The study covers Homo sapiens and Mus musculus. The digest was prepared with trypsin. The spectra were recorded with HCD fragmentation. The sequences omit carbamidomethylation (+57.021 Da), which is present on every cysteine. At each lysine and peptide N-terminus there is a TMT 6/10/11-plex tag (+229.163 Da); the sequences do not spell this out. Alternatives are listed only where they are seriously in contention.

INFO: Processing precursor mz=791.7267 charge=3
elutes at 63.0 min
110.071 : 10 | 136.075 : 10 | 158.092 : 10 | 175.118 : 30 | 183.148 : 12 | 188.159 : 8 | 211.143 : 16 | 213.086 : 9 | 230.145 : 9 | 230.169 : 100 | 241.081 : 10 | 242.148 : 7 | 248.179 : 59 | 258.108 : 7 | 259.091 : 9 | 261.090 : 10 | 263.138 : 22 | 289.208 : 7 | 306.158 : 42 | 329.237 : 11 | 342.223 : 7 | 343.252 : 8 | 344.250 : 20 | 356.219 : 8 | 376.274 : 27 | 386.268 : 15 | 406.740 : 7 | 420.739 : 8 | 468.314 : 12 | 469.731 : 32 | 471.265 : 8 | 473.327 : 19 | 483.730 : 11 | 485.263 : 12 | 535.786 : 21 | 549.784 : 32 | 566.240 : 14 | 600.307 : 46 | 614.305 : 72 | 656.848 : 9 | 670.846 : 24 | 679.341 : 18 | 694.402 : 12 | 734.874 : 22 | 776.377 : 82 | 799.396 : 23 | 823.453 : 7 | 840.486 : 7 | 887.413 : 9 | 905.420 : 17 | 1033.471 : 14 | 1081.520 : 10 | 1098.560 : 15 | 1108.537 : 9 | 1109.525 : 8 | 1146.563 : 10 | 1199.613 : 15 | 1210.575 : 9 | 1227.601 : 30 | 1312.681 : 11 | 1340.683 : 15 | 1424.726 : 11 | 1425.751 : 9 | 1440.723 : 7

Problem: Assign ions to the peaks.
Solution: 175.12 = y1; 306.16 = y2; 566.24 = y4; 776.38 = y6; 905.42 = y7; 1033.47 = y8; 1146.56 = y9; 329.24 = b1; 356.22 = b4++; 420.74 = b5++; 485.26 = b6++; 1098.56 = b7; 549.78 = b7++; 1227.60 = b8; 614.31 = b8++; 1340.68 = b9; 670.85 = b9++; 734.87 = b10++; 799.40 = b11++; 158.09 = y1-NH3; 887.41 = y7-H2O; 468.31 = b2-NH3; 694.40 = b4-NH3; 823.45 = b5-NH3; 1210.58 = b8-NH3; 1199.61 = a8; 1312.68 = a9; 183.15 = int. PL-CO; 211.14 = int. PL; 241.08 = int. EE-H2O; 242.15 = int. LQ; 258.11 = int. QE; 259.09 = int. EE; 261.09 = int. ME; 230.17 = cleaved tag

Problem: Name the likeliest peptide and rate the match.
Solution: VRPEEEEELQEPLMEMR
ID confidence: very high

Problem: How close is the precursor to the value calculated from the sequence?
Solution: Expected m/z 791.7258; deviation +1.2 ppm.

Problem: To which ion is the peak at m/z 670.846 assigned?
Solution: The peak at m/z 670.846 comes from b9++, that is, the first 9 residues (VRPEEEEEL), charge 2+.

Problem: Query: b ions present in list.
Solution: b1, b4, b5, b6, b7, b8, b9, b10 and b11.